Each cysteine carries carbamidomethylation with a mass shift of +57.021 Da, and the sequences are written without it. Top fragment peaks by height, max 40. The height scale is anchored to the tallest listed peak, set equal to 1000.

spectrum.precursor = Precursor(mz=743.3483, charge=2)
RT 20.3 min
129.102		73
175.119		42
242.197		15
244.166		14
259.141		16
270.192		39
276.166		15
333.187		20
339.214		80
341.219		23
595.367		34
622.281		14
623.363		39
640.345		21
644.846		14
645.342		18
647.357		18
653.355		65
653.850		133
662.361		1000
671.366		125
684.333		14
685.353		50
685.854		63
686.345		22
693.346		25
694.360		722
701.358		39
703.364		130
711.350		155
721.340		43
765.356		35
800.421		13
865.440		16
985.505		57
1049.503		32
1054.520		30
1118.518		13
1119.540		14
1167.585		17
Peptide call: RLS[Phospho]GGAVPSASM[Oxidation]TR - probable, 90%
Mods: phosphorylation on S3 and oxidation on M12 | Explained intensity: 42% | Bond coverage: 5 of 13 | Species: Mus musculus
Annotation: y1 = 175.119 | a2 = 242.197 | y2-NH3 = 259.141 | b2 = 270.192 | y2 = 276.166 | b3-H3PO4 = 339.214 | b7-H3PO4 = 623.363 | a7 = 693.346 | p-H3PO4(2+) = 694.360 | y7-CH4SO = 701.358 | p-CH4SO(2+) = 711.350 | b7 = 721.340 | y7 = 765.356 | y8-CH4SO = 800.421 | y11-CH4SO = 985.505 | y11 = 1049.503 | y12-H3PO4 = 1118.518

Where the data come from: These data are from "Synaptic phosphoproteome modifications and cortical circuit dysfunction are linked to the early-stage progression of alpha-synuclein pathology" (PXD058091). The sample under study is from Mus musculus. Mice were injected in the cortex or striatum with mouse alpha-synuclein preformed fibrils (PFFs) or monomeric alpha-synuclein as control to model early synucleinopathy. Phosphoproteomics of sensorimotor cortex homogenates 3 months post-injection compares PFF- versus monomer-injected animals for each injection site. Sample conditions: strain: C57; material: sensorimotor cortex homogenate; treatment: alpha-synuclein preformed fibrils; time: 3 months post-injection; extract: phosphopeptide enrichment (PolyMAC). The enzyme used for digestion was trypsin. Mass spectrometer: Orbitrap Fusion Lumos. Fragmentation method: HCD.